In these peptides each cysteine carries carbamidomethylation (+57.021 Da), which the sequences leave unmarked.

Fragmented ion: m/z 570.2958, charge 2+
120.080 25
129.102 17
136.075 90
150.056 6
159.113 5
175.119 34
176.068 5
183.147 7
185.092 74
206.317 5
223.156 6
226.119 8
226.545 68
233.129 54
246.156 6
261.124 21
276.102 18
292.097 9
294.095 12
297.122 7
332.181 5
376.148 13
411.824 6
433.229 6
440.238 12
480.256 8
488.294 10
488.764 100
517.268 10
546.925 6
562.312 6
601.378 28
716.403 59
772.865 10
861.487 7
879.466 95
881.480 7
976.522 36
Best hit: YPYDLNKAR [secure]
Calculated monoisotopic mass: 1138.5771 Da | Source protein: Peptide ABC transporter substrate-binding protein (CBS1_06675, A0ABX5QSF3) | Organism: Fervidobacterium changbaicum | Residues whose order the peaks leave open: N6-K7
Fragment matches: 175.119 y(1)+; 246.156 y(2)+; 488.294 y(4)+; 601.378 y(5)+; 716.403 y(6)+; 879.466 y(7)+; 440.238 y(7)++; 976.522 y(8)+; 488.764 y(8)++; 261.124 b(2)+; 233.129 a(2)+; 376.148 internal-PYD; 136.075 Y immonium

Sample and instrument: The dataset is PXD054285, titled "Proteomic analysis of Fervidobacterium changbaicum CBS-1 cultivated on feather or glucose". Species sampled: Fervidobacterium changbaicum. Conditions of this sample: strain: CBS-1; genome: CP026721. Proteins were digested with trypsin. Data acquired on Orbitrap Exploris 480.